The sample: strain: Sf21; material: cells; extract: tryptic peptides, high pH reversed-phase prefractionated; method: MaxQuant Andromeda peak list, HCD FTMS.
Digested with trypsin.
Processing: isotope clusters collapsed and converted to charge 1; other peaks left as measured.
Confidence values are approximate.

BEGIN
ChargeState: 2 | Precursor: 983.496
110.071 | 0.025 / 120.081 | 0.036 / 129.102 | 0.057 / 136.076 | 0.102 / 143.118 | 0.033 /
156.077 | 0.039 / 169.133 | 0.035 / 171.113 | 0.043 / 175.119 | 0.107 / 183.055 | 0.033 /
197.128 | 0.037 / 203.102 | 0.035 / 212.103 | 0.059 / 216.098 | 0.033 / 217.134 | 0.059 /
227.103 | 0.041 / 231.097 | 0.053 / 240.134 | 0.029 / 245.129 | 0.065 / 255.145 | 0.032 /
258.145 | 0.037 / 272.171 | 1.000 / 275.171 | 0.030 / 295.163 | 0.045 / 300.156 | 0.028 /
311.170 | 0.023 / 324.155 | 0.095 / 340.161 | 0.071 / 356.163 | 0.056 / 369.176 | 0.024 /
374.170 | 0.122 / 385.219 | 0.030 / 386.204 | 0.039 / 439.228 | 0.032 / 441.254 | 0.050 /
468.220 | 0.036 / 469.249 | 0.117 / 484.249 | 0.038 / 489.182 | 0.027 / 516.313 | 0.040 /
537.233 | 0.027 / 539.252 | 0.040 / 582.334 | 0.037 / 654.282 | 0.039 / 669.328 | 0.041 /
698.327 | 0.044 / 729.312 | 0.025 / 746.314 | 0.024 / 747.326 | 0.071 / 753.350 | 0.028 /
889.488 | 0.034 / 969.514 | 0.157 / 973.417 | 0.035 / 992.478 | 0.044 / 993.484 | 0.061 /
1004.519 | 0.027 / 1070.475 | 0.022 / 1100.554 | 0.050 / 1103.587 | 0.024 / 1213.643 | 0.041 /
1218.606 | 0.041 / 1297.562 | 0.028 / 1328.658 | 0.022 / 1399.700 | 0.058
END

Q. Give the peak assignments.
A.
mz,ion
272.171,y2
969.514,y8
175.119,y1
340.161,internal PNQ
212.103,internal PN
1399.700,y12
1100.554,y9
1213.643,y10
539.252,internal PNQQA
654.282,internal PNQQAD
484.249,y4
197.128,b2
120.081,immonium F
468.220,internal PNQQ
169.133,a2
255.145,y2-17
439.228,b4
753.350,b7
300.156,internal ADL
311.170,b3
1328.658,y11

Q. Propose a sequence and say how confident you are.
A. VPNQQADLMPQFLPDPR
Confidence: confident

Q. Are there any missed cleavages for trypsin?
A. Zero.

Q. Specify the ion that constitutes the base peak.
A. m/z: 272.171 | Ion: y2 | Description: the last 2 residues (PR), charge 1+

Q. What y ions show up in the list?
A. y1, y2, y4, y8, y9, y10, y11 and y12.